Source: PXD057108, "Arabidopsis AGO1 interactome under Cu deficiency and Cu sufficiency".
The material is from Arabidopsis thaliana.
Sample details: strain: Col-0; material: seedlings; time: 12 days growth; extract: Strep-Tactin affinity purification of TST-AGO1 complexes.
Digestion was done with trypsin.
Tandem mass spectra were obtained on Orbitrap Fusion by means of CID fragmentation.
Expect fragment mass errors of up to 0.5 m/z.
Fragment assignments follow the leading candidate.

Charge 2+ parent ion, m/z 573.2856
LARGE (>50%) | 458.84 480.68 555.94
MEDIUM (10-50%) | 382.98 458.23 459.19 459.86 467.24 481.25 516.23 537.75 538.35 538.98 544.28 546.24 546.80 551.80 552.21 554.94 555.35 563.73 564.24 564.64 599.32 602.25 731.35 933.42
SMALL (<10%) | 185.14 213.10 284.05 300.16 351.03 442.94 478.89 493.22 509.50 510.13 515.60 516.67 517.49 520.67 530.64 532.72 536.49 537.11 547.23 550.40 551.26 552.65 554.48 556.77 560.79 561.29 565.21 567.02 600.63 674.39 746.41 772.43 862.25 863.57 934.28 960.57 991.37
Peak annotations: 602.25 = y5, 731.35 = y6 +E, 862.25 = y7 +M, 933.42 = y8 +A, 467.24 = y8^2+, 213.10 = b2 +VI, 284.05 = b3 +A, 544.28 = b5 +ME, 185.14 = a2, 564.64 = precursor-H2O^2+, 934.28 = y8 isotope
Proposed sequence: VIAMEPSNER 90%
Formula: C47H80N14O17S | Monoisotopic mass: 1144.5547 Da | Backbone bonds with an ion: 4 of 9